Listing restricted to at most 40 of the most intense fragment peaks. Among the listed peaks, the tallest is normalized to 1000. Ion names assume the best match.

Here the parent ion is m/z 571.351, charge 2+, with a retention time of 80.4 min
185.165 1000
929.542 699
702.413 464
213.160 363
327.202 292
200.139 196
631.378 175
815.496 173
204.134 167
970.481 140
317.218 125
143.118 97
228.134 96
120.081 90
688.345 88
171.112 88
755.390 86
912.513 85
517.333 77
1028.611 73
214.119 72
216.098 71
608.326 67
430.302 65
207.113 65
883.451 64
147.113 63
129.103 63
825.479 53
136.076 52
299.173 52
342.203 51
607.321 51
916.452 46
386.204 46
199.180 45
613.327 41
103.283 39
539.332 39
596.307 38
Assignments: a(2) 185.165, y(9) 929.542, y(7) 702.413, b(2) 213.160, b(3) 327.202, int NL-28 200.139, y(6) 631.378, y(8) 815.496, y(2) 204.134, y(3) 317.218, int LG-28 143.118, int NL 228.134, int LG 171.112, y(9)-17 912.513, y(5) 517.333, y(10) 1028.611, int VN 214.119, y(4) 430.302, y(1) 147.113, y(1)-18 129.103, b(8) 825.479, int NLA 299.173, int LANS 386.204
Potential peptides:
1. LVNLANSLLGK: confident
PTMs: none
Calculated mass: 1140.6867 Da
Explained intensity: 81%
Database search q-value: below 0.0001
From protein: Patatin (AXG93_3943s1250, A0A176WD98)
Protein positions: 350-360
Protein's organism: Marchantia polymorpha
Precursor neutral mass: 1140.687 Da
Order not shown by the fragments: none

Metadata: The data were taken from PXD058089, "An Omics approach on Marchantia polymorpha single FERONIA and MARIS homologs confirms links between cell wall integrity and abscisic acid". Organism: Marchantia polymorpha. Sample details: run type: fraction series; material: thallus with rhizoids; pooled conditions: Tak-1, Tak-2, Mpfer-1, Mpmri-1; extract: strong cation exchange fractionation; fraction: SCX fraction 8. The proteins were cleaved with trypsin. The fragmentation method was HCD, and the measurements were made on Q Exactive Plus.